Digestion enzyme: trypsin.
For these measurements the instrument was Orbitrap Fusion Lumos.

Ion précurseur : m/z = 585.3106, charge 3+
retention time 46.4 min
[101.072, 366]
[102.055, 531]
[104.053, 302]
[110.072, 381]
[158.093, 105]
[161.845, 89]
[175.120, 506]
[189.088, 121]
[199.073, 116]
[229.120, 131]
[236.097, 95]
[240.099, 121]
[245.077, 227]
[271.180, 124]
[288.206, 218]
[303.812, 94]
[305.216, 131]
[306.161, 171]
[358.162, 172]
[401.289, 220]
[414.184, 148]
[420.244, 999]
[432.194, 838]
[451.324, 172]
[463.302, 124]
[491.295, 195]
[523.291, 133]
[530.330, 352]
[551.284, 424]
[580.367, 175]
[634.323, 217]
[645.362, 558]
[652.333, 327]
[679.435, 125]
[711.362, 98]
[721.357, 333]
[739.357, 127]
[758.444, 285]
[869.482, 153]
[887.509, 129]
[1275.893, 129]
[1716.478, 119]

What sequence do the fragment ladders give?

The precursor sits at m/z 585.3106 with charge 3+, so the neutral mass is 1752.910 Da.

y ladder from the C-terminus, baseline water + proton = 19.018:
y1 175.120: +156.102 = R
y2 288.206: +113.086 = L/I
y3 401.289: +113.083 = L/I
y4 530.330: +129.041 = E
y5 645.362: +115.032 = D
y6 758.444: +113.082 = L/I
From the last y ion up to MH+: 995.47 = a stretch that the mass alone does not identify

b fragments, read from the N-terminus, starting with one proton (1.007):
b1 420.244: +419.237 = D with the terminal +304.21
b2 551.284: +131.040 = M
b3 652.333: +101.049 = T

The complement of y 758.444 lies 344.15 from b 652.333: a stretch that the mass alone does not identify

These steps get as far as (+304.21)-DMT<344.15>LDELLR, leaving the gaps open. Each L may be isoleucine.

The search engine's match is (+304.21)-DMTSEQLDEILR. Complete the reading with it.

Gap 344.15 -> SEQ (344.133)
Whole peptide: calculated 1752.889 Da, measured 1752.910.

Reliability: 90%
Fragment matches: {"imm Q": 101.072, "imm E": 102.055, "imm M": 104.053, "y1-NH3": 158.093, "y1": 175.120, "internal TS": 189.088, "internal LD": 229.120, "internal DE": 245.077, "y2-NH3": 271.180, "y2": 288.206, "cleaved tag": 305.216, "internal LDE": 358.162, "y3": 401.289, "b1": 420.244, "a2": 523.291, "y4": 530.330, "b2": 551.284, "b3-H2O": 634.323, "y5": 645.362, "b3": 652.333, "b4-H2O": 721.357, "y6": 758.444, "y7-NH3": 869.482}